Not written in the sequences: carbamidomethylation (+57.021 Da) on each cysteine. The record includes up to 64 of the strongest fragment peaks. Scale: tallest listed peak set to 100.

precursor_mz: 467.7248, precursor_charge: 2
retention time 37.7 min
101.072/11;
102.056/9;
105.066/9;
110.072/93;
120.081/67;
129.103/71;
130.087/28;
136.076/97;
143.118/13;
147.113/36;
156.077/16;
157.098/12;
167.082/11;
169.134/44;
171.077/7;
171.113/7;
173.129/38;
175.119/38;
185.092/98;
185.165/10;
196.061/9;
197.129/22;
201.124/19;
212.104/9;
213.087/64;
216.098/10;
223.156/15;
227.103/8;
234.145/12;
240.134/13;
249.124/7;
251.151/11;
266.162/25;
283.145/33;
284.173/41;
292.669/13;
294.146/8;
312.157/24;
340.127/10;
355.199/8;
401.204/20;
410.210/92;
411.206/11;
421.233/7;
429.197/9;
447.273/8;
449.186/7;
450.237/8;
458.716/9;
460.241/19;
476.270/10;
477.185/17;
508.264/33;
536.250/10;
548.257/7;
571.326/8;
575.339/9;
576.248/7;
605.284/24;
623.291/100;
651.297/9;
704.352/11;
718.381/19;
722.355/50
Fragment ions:
- 623.291: y5
- 185.092: a2
- 110.072: imm. H
- 410.210: y7++
- 129.103: y1-H2O
- 213.087: b2
- 722.355: y6
- 169.134: PV-CO internal
- 284.173: y2
- 147.113: y1
- 508.264: y4
- 130.087: y1-NH3
- 266.162: y2-H2O
- 605.284: y5-H2O
- 312.157: b3
- 197.129: PV internal
- 401.204: y7-H2O++
- 477.185: DSHH internal
- 704.352: y6-H2O
- 340.127: DSH internal
- 536.250: PVDSH internal
- 458.716: parent-H2O++
- 294.146: b3-H2O
- 421.233: y3
Proposed peptide: DPVDSHHK
Match probability: 99%
Theoretical neutral mass: 933.4304 Da
Precursor mass error: +4.9 ppm
Intensity explained: 59%
Cleavages seen: 7 of 7
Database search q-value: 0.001
Precursor neutral mass: 933.435 Da
Order not fixed by the main ion series: none

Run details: Proteolysis was carried out with trypsin. The instrument was Q Exactive, and the fragmentation method was HCD.